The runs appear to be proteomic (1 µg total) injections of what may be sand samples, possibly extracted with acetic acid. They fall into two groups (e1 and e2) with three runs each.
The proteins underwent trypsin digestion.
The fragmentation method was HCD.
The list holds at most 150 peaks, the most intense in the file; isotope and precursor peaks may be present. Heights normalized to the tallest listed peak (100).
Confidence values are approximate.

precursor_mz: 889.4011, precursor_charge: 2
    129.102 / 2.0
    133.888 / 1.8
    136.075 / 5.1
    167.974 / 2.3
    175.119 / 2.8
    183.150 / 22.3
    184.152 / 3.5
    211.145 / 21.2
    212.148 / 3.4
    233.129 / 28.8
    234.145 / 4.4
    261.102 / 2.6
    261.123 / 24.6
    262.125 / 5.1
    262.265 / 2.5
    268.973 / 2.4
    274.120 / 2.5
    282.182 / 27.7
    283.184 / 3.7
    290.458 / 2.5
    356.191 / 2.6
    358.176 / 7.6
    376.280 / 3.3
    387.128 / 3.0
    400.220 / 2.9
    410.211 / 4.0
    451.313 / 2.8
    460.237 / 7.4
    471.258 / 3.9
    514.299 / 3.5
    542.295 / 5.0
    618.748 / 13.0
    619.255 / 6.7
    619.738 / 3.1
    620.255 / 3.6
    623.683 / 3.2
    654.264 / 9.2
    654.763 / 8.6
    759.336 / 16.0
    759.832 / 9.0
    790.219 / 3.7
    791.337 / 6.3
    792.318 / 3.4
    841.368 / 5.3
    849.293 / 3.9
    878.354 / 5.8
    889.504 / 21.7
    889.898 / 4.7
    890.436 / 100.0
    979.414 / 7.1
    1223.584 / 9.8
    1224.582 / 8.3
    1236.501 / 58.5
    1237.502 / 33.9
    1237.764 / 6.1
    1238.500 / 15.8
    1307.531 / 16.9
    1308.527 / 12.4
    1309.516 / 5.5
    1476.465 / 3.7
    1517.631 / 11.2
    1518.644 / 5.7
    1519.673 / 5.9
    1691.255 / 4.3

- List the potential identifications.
  PYPIAPC[+57.0215]TSGNC[+57.0215]PESK - 99%

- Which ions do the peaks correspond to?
  234.145  y2 +SK
460.237  y4 +PE
791.337  y7 +GNC[+57.0215]
878.354  y8 +S
979.414  y9 +T
1236.501  y11 +PC[+57.0215]
618.748  y11^2+
1307.531  y12 +A
654.264  y12^2+
759.336  y14^2+ +PI
261.123  b2 +PY
358.176  b3 +P
471.258  b4 +I
542.295  b5 +A
129.102  y1-H2O
233.129  a2
514.299  a5
183.150  internal-PI-CO
211.145  internal-PI
282.182  internal-PIA
136.075  Imm-Y
184.152  internal-PI-CO isotope
212.148  internal-PI isotope
262.125  b2 isotope
283.184  internal-PIA isotope
619.255  y11^2+ isotope
654.763  y12^2+ isotope
759.832  y14^2+ isotope
1237.502  y11 isotope
1238.500  y11 2nd isotope
1308.527  y12 isotope